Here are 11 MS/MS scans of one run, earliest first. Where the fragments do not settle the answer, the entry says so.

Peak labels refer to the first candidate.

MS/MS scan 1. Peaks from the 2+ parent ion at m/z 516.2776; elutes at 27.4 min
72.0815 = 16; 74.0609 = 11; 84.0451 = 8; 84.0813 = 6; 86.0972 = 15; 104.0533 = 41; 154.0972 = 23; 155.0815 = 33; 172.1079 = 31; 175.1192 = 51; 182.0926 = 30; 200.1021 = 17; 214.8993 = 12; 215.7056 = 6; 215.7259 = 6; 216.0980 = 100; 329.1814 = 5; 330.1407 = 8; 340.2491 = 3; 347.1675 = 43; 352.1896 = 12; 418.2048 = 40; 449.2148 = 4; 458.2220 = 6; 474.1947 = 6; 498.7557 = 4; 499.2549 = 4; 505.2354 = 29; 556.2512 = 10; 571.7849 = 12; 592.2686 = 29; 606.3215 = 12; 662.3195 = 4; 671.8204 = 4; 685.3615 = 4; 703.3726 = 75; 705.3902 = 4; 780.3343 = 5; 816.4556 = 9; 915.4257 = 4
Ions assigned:
175.1192	y1 +R
606.3215	y6
703.3726	y7 +P
352.1896	y7(2+)
816.4556	y8 +L
216.0980	b2 +TN
329.1814	b3 +L
685.3615	y7-H2O
74.0609	a1
458.2220	PTTSA internal
86.0972	imm. L/I
Peptide call: TNLPTTSAAR
Posterior probability: 0.90
Mods: none | Precursor mass error: -0.1 ppm | Neutral mass: 1030.541 Da | Stretches of unproven order: T1-N2, T5-A9

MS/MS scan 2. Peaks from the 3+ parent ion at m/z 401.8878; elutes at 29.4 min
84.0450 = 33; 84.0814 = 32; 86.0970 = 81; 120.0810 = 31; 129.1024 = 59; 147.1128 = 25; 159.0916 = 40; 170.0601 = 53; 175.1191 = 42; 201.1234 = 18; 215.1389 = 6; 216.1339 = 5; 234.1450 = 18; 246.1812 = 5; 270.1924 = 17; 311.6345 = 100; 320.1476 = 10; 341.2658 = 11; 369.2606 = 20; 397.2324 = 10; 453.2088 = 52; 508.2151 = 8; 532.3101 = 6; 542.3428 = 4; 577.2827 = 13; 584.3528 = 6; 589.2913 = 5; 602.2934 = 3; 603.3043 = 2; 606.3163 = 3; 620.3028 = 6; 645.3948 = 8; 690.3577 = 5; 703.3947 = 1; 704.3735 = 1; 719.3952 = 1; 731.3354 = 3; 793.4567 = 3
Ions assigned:
147.1128	y1 +K
234.1450	y2 +S
620.3028	y5 +EAW
270.1924	b2 +RL
369.2606	b3 +V
584.3528	b5 +SQ
129.1024	y1-H2O
216.1339	y2-H2O
602.2934	y5-H2O
731.3354	y6-NH3
341.2658	a3
84.0450	imm. E-H2O
84.0814	imm. K-NH3
86.0970	imm. L/I
159.0916	imm. W
Peptide call: RLVSQEAWSK
Posterior probability: 0.99
Mods: none | Precursor mass error: +0.7 ppm | Neutral mass: 1202.642 Da | Stretches of unproven order: R1-L2, S4-Q5, E6-W8

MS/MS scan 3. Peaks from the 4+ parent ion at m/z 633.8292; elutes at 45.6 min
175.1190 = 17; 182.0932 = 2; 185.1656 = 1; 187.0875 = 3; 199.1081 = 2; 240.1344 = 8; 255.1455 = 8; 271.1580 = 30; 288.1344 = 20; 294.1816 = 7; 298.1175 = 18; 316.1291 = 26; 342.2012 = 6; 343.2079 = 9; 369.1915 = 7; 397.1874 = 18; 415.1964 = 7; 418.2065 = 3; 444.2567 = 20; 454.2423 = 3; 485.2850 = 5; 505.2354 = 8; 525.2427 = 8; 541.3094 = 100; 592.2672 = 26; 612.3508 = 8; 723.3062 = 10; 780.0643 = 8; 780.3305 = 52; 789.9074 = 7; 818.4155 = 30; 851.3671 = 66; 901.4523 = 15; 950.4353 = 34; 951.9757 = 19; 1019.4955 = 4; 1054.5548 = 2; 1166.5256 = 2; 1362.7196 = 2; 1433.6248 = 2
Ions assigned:
175.1190	y1 +R
343.2079	y3 +AP
444.2567	y4 +T
541.3094	y5 +P
271.1580	y5(2+)
612.3508	y6 +A
1362.7196	b12
789.9074	b14(2+) +SE
818.4155	b15(2+) +G
255.1455	y2-NH3
901.4523	b17-H2O(2+)
951.9757	b18-H2O(2+)
199.1081	PT internal
Peptide call: LGLSVFTHHRVDSEGPSTAPTAPR
Posterior probability: 0.90
Mods: none | Precursor mass error: -0.2 ppm | Neutral mass: 2531.288 Da | Stretches of unproven order: L1-D12, S13-E14, P16-T18, A22-P23

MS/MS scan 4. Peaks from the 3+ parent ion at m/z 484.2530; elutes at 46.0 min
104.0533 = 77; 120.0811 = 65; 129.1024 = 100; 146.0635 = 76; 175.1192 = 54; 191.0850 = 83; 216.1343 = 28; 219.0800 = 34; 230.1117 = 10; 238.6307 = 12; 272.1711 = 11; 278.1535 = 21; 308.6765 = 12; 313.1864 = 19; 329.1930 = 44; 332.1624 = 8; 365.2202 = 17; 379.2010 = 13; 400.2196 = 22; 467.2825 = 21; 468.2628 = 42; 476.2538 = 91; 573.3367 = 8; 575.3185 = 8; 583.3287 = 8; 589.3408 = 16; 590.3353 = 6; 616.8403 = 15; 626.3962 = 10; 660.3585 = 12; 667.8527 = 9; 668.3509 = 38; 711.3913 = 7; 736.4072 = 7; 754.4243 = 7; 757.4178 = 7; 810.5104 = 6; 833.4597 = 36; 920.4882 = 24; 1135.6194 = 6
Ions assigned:
278.1535	y2 +MK
379.2010	y3 +T
476.2538	y4 +P
238.6307	y4(2+)
589.3408	y5 +L
736.4072	y6 +F
833.4597	y7 +P
920.4882	y8 +S
1135.6194	y10 +SK
616.8403	y11(2+) +P
660.3585	y12(2+) +S
219.0800	b2 +MS
129.1024	y1-H2O
191.0850	a2
216.1343	SK internal
313.1864	PSK internal
332.1624	SPF internal
400.2196	SPSK internal
104.0533	imm. M
120.0811	imm. F
Peptide call: MSPSKSPFLPTMK
Posterior probability: 0.99
Mods: none | Precursor mass error: +0.8 ppm | Neutral mass: 1449.737 Da | Stretches of unproven order: S4-K5, M12-K13

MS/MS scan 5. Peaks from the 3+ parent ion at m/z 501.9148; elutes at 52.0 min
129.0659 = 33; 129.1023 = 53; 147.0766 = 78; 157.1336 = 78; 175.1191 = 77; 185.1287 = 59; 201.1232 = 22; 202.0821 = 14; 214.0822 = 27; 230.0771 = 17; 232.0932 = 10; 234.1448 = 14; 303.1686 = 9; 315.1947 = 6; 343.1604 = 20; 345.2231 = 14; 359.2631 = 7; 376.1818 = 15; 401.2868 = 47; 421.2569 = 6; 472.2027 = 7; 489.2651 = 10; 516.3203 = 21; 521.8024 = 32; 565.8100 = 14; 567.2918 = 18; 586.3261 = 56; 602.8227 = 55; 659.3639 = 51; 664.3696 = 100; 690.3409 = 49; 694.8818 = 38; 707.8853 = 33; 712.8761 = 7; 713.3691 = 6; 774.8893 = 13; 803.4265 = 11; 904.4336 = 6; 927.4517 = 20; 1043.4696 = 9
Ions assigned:
376.1818	y3 +NDK
489.2651	y4 +L
690.3409	y6 +SN
803.4265	y7 +I
230.0771	b2 +ND
343.1604	b3 +L
472.2027	b4 +E
129.1023	y1-H2O
202.0821	a2
Peptide call: NDLETQISNLNDK
Posterior probability: 0.90
Mods: none | Precursor mass error: +0.9 ppm | Neutral mass: 1502.723 Da | Stretches of unproven order: N1-D2, T5-Q6, S8-N9, N11-K13

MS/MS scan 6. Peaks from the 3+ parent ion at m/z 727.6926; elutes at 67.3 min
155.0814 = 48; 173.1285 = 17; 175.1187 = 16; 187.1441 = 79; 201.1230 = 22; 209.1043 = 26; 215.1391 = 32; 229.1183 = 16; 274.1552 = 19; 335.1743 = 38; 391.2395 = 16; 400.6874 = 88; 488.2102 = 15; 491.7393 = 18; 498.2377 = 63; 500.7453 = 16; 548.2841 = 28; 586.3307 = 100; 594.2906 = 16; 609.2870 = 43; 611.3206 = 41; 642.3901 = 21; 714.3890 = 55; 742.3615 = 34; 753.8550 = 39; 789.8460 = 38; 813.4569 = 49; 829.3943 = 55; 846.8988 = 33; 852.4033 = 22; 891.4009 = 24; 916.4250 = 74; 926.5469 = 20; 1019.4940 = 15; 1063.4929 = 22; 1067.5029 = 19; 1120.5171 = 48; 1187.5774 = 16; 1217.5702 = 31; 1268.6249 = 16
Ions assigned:
391.2395	y3 +MLK
1268.6249	y11
209.1043	b2 +HA
548.2841	b5 +EPL
400.6874	b7(2+) +HD
500.7453	b9(2+) +LS
789.8460	b14(2+)
491.7393	b9-H2O(2+)
Peptide call: HAEPLHDLSFDNSDLVMLK
Posterior probability: 0.90
Mods: none | Precursor mass error: -0.6 ppm | Neutral mass: 2180.056 Da | Stretches of unproven order: H1-A2, E3-L5, H6-D7, F10-D14, L15-V16, M17-K19
Likely interfering peptide: TIYNHDFKPSYGTPAPGFSSMLYGMK (4+, m/z 728.10): b2 215.1391, y3 335.1743, y4 498.2377, y5 611.3206, y6 742.3615, y7 829.3943, b7 891.4009, y8 916.4250, b8 1019.4940, y9 1063.4929, y10 1120.5171, y11 1217.5702

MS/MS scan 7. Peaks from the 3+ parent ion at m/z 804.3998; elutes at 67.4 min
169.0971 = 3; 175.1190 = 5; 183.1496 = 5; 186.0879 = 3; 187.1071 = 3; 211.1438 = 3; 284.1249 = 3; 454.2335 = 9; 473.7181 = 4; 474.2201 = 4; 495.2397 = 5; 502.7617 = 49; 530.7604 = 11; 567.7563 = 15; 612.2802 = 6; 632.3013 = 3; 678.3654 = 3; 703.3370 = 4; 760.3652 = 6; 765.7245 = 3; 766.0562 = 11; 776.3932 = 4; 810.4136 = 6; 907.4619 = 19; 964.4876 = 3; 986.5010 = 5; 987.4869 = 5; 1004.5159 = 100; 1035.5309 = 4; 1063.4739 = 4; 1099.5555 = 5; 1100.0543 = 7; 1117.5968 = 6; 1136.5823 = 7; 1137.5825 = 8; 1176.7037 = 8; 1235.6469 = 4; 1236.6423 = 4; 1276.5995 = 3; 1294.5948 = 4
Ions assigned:
175.1190	y1 +R
810.4136	y8
907.4619	y9 +P
454.2335	y9(2+)
1004.5159	y10 +P
502.7617	y10(2+)
1117.5968	y11 +L
187.1071	b2 +VS
1294.5948	b15
986.5010	y10-H2O
987.4869	y10-NH3
169.0971	b2-H2O
1063.4739	b12-H2O
1276.5995	b15-H2O
183.1496	LP-CO internal
211.1438	LP internal
Peptide call: VSSSSGSPAFSSAAALPPGSYASLGR
Posterior probability: 0.60
Alternative assignments: other, probability 0.40
Neutral mass: 2410.178 Da

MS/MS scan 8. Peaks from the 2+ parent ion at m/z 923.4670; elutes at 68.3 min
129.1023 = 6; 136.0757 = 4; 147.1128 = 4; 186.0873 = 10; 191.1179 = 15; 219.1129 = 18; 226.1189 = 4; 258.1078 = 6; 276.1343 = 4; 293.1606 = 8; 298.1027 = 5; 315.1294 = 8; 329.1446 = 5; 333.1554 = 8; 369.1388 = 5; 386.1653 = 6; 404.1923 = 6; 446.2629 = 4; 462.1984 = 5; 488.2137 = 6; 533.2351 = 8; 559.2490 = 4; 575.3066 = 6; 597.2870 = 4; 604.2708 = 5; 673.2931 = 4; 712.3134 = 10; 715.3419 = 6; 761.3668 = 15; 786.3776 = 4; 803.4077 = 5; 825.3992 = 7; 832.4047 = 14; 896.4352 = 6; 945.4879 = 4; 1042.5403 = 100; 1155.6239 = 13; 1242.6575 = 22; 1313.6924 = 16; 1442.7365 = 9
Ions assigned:
147.1128	y1 +K
446.2629	y4 +DLA
575.3066	y5 +E
761.3668	y7 +GE
832.4047	y8 +A
945.4879	y9 +L
1042.5403	y10 +P
1155.6239	y11 +L
1242.6575	y12 +S
1313.6924	y13 +A
1442.7365	y14 +E
219.1129	b2 +AF
276.1343	b3 +G
404.1923	b4 +Q
533.2351	b5 +E
604.2708	b6 +A
129.1023	y1-H2O
673.2931	b7-H2O
786.3776	b8-H2O
191.1179	a2
186.0873	GQ internal
258.1078	QE internal
315.1294	GQE internal
329.1446	QEA internal
333.1554	FGQ internal
386.1653	GQEA internal
462.1984	FGQE internal
597.2870	PLAGEE internal
Peptide call: AFGQEASLPLAGEEDLAK
Posterior probability: 0.99
Mods: none | Precursor mass error: +2.1 ppm | Neutral mass: 1844.919 Da | Stretches of unproven order: A1-F2, G12-E13, D15-A17

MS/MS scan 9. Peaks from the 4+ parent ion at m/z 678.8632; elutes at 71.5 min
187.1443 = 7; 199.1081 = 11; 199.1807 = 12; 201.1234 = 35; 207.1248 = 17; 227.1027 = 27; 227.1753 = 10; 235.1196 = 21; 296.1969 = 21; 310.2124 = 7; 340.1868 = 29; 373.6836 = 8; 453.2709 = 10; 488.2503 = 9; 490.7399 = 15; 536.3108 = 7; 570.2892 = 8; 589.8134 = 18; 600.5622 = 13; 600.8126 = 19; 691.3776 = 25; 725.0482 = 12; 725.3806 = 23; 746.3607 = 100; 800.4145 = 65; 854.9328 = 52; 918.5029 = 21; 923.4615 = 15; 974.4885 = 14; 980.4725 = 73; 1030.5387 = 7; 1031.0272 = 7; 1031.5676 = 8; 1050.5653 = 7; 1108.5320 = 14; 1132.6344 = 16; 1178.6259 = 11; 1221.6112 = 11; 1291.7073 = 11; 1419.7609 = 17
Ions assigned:
746.3607	y7
373.6836	y7(2+)
980.4725	y9 +PH
490.7399	y9(2+)
1108.5320	y10 +Q
1221.6112	y11 +I
854.9328	y15(2+)
570.2892	y15(3+)
923.4615	y16(2+) +H
725.0482	y19(3+) +LLT
800.4145	y21(3+) +PE
600.5622	y21(4+)
201.1234	b2 +IS
296.1969	b3-H2O
199.1081	PE-CO internal
199.1807	LL-CO internal
207.1248	HP-CO internal
227.1027	PE internal
227.1753	LL internal
235.1196	HP internal
340.1868	IPE internal
453.2709	IPEL internal
488.2503	PYVQ internal
691.3776	PELLTH internal
600.8126	y21(4+) isotope
725.3806	y19(3+) isotope
Peptide call: ISIPELLTHPYVQIQPHPGSQMAR
Posterior probability: 0.90
Mods: none | Precursor mass error: +0.7 ppm | Neutral mass: 2711.424 Da | Stretches of unproven order: I1-S2, P4-E5, L6-T8, P10-Q13, P16-H17, P18-R24

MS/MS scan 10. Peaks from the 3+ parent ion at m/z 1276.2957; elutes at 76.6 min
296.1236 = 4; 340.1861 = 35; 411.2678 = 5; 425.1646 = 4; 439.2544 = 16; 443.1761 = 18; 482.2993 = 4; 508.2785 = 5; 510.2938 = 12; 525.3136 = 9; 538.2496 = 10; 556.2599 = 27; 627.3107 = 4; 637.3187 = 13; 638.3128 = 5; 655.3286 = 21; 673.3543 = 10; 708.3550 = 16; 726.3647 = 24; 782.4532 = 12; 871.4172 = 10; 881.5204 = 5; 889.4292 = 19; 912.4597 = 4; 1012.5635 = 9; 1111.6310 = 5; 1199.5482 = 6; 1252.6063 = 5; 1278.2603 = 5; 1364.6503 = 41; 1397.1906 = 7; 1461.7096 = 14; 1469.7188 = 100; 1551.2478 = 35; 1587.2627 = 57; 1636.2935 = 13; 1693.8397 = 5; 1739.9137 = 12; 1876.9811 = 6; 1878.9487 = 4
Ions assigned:
525.3136	y4
782.4532	y7 +SGL
881.5204	y8 +V
1012.5635	y9 +M
1111.6310	y10 +V
1739.9137	y18
1876.9811	y19 +H
1364.6503	y27(2+)
1469.7188	y29(2+) +PL
1551.2478	y30(2+) +Y
1636.2935	y32(2+) +VA
443.1761	b4
556.2599	b5 +L
655.3286	b6 +V
726.3647	b7 +A
889.4292	b8 +Y
508.2785	y4-NH3
296.1236	b3-H2O
425.1646	b4-H2O
538.2496	b5-H2O
637.3187	b6-H2O
708.3550	b7-H2O
871.4172	b8-H2O
340.1861	PEL internal
439.2544	PELV internal
510.2938	PELVA internal
673.3543	PELVAY internal
Peptide call: DTPELVAYPLPQASSSYMHGGSPSGSVVMVSGLHQLK
Posterior probability: 0.90
Mods: none | Precursor mass error: -1.4 ppm | Neutral mass: 3825.865 Da | Stretches of unproven order: D1-E4, P9-L10, P11-M18, G20-V27, S31-L33, H34-K37

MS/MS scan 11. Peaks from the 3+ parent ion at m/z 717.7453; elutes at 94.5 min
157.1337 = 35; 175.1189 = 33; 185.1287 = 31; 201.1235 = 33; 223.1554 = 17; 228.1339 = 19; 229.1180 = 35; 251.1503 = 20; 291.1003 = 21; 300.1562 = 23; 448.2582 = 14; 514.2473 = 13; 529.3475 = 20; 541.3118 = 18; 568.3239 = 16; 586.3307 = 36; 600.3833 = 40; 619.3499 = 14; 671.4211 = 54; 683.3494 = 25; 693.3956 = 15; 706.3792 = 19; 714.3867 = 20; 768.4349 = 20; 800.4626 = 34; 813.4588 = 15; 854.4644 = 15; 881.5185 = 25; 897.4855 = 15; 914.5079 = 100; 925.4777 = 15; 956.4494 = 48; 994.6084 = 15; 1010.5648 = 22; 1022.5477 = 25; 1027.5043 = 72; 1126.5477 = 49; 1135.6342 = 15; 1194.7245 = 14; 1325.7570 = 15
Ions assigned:
541.3118	y5
768.4349	y7 +NL
881.5185	y8 +L
994.6084	y9 +L
1194.7245	y11 +SL
1325.7570	y12 +M
185.1287	b2 +LA
1010.5648	y20-H2O(2+)
157.1337	a2
Peptide call: LASTASPVVMSLLLNLGSHIK
Posterior probability: 0.90
Mods: none | Precursor mass error: +0.4 ppm | Neutral mass: 2150.214 Da | Stretches of unproven order: L1-A2, S3-V9, S11-L12, N15-L16, G17-K21
Likely interfering peptide: HILGFDTGDAVLNEAAQILR (3+, m/z 718.38): y1 175.1189, b2 251.1503, y4 529.3475, b5 568.3239, y5 600.3833, y6 671.4211, b6 683.3494, y7 800.4626, y8 914.5079, b9 956.4494, b11 1126.5477

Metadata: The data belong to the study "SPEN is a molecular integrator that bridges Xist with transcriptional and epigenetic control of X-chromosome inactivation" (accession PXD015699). The sample material stems from Mus musculus. Experimental condition: material: nuclear extract; extract: GFP-trap immunoprecipitate. Digestion was done with trypsin. Fragmentation was carried out by HCD, with Q Exactive HF-X as the instrument.